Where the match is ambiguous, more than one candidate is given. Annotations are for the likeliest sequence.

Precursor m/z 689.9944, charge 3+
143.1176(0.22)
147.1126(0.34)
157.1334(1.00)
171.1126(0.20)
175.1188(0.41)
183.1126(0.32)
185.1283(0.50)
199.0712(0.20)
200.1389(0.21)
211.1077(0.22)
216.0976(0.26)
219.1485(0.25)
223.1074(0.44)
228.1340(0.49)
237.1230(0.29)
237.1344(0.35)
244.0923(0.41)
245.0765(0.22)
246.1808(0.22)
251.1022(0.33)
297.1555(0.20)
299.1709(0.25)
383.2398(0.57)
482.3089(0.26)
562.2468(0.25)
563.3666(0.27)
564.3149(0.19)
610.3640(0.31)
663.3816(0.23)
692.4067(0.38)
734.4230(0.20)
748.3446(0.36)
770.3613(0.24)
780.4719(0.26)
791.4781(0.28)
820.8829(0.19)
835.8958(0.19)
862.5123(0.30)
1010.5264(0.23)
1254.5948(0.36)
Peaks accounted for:
- y1, 147.11
- a2, 157.13
- b2, 185.13
- y3-NH3^2+, 200.14
- b3, 299.17
- y4, 563.37
- y5, 692.41
- y13^2+, 770.36
- y6, 791.48
- y14^2+, 820.88
- y7, 862.51
Peptide call: ALNETN[Deamidated]GNM[Oxidation]DEAVEFLRK (leaning); or ALNETNGN[Deamidated]M[Oxidation]DEAVEFLRK (doubtful)
Positional isomers that this scan does not fully resolve.
Apparently also in the isolation window: INSYATYDEDDGIQVHVK/3 at m/z 689.66, with b2 228.13, y2 246.18, y3 383.24, y4 482.31, y5 610.36, y7 780.47, y9 1010.53, y11 1254.59

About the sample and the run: In terms of species, the sample is from Roseburia intestinalis L1-82. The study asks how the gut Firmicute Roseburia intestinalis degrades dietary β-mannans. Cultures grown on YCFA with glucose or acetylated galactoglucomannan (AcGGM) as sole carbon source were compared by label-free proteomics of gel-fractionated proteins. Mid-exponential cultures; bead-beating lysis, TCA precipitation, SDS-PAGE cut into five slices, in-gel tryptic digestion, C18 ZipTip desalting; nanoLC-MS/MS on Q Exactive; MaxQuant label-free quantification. Recorded for this sample: strain: L1-82; genome: PRJNA30005; medium: YCFA with 0.5% glucose; time: mid-exponential phase. Digestion protease: trypsin. Note that the data were acquired on Q Exactive with HCD fragmentation.